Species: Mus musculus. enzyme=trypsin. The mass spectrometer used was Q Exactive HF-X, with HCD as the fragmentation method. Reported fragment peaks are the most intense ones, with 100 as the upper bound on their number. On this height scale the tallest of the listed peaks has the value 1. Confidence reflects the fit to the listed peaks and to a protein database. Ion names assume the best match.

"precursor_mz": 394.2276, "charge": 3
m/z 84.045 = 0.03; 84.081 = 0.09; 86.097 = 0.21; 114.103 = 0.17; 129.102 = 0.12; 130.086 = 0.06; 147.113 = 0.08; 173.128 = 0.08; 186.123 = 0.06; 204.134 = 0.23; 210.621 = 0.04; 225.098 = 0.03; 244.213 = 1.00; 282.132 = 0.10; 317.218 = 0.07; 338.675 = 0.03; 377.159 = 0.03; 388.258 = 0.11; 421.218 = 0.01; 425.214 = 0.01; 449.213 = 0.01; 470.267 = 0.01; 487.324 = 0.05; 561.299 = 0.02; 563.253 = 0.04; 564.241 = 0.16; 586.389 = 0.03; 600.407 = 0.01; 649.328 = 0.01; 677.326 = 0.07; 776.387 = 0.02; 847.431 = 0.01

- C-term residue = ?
  K, lysine.

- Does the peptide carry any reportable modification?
  No modifications to list.

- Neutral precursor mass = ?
  M = (m/z − 1.00728) × 3 = 1179.661 Da.

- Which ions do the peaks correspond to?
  {"Imm-Q-NH3": 84.045, "Imm-K-NH3": 84.081, "Imm-L/I": 86.097, "y1-H2O": 129.102, "y1-NH3": 130.086, "y1": 147.113, "y2-H2O": 186.123, "y2": 204.134, "SH internal": 225.098, "b5-H2O^2": 282.132, "y3": 317.218, "b6-H2O^2": 338.675, "y4": 388.258, "b4-NH3": 449.213, "y9^2": 470.267, "y5": 487.324, "b5-H2O": 563.253, "b5-NH3": 564.241, "y6": 600.407, "b6-NH3": 677.326, "b7-NH3": 776.387, "b8-NH3": 847.431}

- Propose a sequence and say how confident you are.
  {"QISHDLVAIGK": 0.99}

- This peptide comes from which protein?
  BCLAF1 and THRAP3 family member 3 (Bclaf3, A2AG58), residues 449 to 459.

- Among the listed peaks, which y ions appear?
  y1, y2, y3, y4, y5, y6 and y9.